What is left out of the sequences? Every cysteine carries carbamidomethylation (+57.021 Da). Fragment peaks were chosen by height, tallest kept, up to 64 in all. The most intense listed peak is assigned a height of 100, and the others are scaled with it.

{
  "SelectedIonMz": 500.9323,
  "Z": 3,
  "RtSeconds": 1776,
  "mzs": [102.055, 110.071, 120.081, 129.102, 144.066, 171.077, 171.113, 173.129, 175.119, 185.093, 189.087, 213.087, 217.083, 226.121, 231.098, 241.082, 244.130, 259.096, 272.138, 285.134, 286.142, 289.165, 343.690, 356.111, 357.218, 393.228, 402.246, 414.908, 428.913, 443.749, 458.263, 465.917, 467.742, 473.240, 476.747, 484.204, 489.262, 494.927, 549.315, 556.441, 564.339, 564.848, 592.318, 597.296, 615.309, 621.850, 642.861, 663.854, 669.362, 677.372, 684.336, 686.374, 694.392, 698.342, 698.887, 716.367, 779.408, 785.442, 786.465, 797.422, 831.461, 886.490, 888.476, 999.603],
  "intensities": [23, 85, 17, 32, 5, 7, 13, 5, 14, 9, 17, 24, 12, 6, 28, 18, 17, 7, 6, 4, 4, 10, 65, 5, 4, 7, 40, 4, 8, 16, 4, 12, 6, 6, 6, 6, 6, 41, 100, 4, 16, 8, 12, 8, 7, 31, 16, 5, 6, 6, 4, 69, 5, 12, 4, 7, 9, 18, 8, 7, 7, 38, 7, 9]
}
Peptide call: [Acetyl]-SEDKITVHFINR, probability 99%
Modifications: acetylation on the N-terminus; Theoretical neutral mass: 1499.7732 Da; Precursor error: +1.2 ppm; Share of listed intensity explained: 69%; Taxon: Homo sapiens
Peak labels: a_1 = 102.055; immonium H = 110.071; immonium F = 120.081; y_1 = 175.119; a_2 = 231.098; b_2-H2O = 241.082; internal-DK = 244.130; b_2 = 259.096; y_2-NH3 = 272.138; internal-HF = 285.134; y_2 = 289.165; y_5^2+ = 343.690; b_3-H2O = 356.111; y_6^2+ = 393.228; y_3 = 402.246; y_7^2+ = 443.749; internal-DKIT = 458.263; b_4-H2O = 484.204; precursor-H2O^3+ = 494.927; y_4 = 549.315; y_9^2+ = 564.339; y_10^2+ = 621.850; y_11-H2O^2+ = 677.372; y_5 = 686.374; b_6-H2O = 698.342; y_6 = 785.442; y_7 = 886.490

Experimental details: Taxon: Homo sapiens. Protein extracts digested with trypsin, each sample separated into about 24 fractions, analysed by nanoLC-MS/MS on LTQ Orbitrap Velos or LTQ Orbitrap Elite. Ion dissociation was performed by HCD.